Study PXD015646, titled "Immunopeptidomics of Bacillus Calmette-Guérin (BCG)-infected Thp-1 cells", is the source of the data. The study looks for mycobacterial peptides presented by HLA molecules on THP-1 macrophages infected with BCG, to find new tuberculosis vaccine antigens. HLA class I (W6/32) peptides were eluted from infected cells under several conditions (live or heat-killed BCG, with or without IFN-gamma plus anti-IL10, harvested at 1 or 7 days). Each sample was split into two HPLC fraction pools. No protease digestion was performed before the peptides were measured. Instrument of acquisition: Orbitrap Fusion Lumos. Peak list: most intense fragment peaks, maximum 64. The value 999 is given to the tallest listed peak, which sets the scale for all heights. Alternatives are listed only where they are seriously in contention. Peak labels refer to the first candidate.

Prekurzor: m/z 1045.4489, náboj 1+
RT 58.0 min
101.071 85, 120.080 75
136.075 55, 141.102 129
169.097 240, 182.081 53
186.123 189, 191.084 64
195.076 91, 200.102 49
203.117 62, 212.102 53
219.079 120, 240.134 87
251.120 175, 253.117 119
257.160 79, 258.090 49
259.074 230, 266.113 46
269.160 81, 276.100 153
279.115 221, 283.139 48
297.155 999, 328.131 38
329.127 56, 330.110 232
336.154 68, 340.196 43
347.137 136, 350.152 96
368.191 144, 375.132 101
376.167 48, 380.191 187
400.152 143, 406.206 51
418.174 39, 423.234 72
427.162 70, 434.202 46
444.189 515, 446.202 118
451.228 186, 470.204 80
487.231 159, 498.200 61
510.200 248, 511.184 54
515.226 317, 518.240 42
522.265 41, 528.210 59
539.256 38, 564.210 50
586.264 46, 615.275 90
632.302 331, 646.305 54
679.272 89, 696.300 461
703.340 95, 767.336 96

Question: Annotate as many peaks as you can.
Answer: 182.081: y1 +Y, 253.117: y2 +A, 400.152: y3 +M[Oxidation], 528.210: y4 +Q, 696.300: y6 +PA, 767.336: y7 +A, 279.115: b2 +FM, 350.152: b3 +A, 518.240: b5 +PA, 646.305: b6 +Q, 336.154: y3-CH4SO, 510.200: y4-H2O, 511.184: y4-NH3, 632.302: y6-CH4SO, 679.272: y6-NH3, 703.340: y7-CH4SO, 251.120: a2, 240.134: int(APA), 297.155: int(PAQ), 347.137: int(AQM[Oxidation]), 368.191: int(APAQ), 418.174: int(AQM[Oxidation]A), 444.189: int(PAQM[Oxidation]), 515.226: int(PAQM[Oxidation]A), 101.071: imm. Q, 120.080: imm. F, 136.075: imm. Y

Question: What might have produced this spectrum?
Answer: FMAPAQM[Oxidation]AY
Estimated confidence: confident

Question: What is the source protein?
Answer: Stromal membrane-associated protein 2 (SMAP2, Q8WU79, Homo sapiens), residues 285 to 293.

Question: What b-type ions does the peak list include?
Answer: b2, b3, b5 and b6.

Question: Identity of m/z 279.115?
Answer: The ion b2 accounts for m/z 279.115: the first 2 residues (FM), charge 1+.

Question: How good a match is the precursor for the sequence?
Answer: The deviation from the calculated m/z of 1045.4482 is +0.7 ppm.